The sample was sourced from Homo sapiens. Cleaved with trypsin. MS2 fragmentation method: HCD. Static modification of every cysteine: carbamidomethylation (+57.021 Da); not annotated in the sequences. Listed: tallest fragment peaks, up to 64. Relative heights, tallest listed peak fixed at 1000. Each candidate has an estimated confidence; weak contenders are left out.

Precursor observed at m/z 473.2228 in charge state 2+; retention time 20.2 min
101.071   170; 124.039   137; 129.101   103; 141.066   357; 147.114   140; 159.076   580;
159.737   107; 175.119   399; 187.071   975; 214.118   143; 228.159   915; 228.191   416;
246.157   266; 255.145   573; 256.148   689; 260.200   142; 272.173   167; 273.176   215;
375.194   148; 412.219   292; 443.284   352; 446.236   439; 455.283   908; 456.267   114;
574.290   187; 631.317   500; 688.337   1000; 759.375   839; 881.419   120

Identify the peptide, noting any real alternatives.
GEAGGQAEAR, 99%

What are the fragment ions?
101.071 → Q immonium
159.076 → a2
175.119 → y1
187.071 → b2
246.157 → y2
375.194 → y3
446.236 → y4
574.290 → y5
631.317 → y6
688.337 → y7
759.375 → y8

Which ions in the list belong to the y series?
y1, y2, y3, y4, y5, y6, y7 and y8.

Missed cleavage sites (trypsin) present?
Missed sites: 0.

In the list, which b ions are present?
b2.

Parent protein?
Cell growth regulator with EF hand domain protein 1 (CGREF1, Q99674), residues 274 to 283.